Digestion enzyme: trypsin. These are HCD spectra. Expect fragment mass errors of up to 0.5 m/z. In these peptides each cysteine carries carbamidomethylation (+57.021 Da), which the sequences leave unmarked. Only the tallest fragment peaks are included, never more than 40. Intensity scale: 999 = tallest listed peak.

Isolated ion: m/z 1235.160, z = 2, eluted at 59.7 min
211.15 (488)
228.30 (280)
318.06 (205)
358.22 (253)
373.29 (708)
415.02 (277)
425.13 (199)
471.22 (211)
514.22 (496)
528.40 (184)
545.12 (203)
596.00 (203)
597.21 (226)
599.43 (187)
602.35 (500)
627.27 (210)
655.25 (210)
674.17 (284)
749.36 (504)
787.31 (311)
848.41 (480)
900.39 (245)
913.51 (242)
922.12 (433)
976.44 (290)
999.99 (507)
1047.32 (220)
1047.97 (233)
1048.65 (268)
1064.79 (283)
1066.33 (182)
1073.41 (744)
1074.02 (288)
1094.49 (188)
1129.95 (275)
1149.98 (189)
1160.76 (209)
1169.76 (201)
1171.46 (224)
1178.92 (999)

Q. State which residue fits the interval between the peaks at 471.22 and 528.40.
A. The gap equals 57.18 and corresponds to glycine (G), which has a residue mass of 57.02.

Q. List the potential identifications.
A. IPIFGVCLGHQSIAQVFGGDVVR (confidence 99%)

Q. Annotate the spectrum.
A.
b_2 211.15
y_3 373.29
b_4 471.22
b_5 528.40
y_5 545.12
a_6 599.43
y_6 602.35
b_6 627.27
y_7 749.36
b_7 787.31
y_8 848.41
b_8 900.39
y_17²⁺ 922.12
y_9 976.44
y_19²⁺ 999.99
y_10 1047.32
y_20²⁺ 1073.41
b_10 1094.49
y_21²⁺ 1129.95
y_11 1160.76
y_22-H2O²⁺ 1169.76
y_22²⁺ 1178.92

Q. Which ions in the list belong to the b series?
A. b2, b4, b5, b6, b7, b8 and b10.

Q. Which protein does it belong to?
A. Aminodeoxychorismate/anthranilate synthase component 2 (pabA, P28819), residues 73 to 95.

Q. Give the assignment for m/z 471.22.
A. It is b_4 at m/z 471.22: the first 4 residues (IPIF), charge 1+.

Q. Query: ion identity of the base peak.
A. The signal at m/z 1178.92 is annotated y_22²⁺: the last 22 residues (PIFGVCLGHQSIAQVFGGDVVR), charge 2+.